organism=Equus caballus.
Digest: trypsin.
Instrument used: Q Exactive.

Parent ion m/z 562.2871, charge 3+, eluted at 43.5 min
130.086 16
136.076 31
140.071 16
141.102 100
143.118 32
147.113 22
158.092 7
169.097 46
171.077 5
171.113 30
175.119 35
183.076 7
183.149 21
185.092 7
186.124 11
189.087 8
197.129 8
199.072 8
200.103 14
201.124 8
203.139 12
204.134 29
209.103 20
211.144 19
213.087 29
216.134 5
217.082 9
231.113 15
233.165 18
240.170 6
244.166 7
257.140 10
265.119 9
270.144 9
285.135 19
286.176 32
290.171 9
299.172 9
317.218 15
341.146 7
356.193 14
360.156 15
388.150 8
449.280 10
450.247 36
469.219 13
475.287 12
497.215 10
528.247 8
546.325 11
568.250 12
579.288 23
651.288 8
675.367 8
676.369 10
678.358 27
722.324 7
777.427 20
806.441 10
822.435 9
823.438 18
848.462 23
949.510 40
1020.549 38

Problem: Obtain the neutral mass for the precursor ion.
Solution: In daltons, 1683.839, from (m/z − 1.00728) × 3.

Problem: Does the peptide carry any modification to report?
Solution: No, none to report.

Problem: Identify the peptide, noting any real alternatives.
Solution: PAPDFHATAVVEGAFR (very high, 99%)

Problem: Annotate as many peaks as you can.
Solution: {"a2": 141.102, "y1-NH3": 158.092, "b2": 169.097, "y1": 175.119, "internal PDF": 360.156, "y4": 450.247, "internal PDFH": 497.215, "b5": 528.247, "internal PDFHA": 568.250, "y5": 579.288, "y6": 678.358, "y7": 777.427, "y8": 848.462, "y9": 949.510, "y10": 1020.549}

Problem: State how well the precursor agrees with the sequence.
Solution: We calculate m/z 562.2862, so the error is +1.5 ppm.

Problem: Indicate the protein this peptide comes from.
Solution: Peroxiredoxin-2 (PRDX2, F7BFT1), residues 11 to 26.

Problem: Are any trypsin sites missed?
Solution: No site was missed.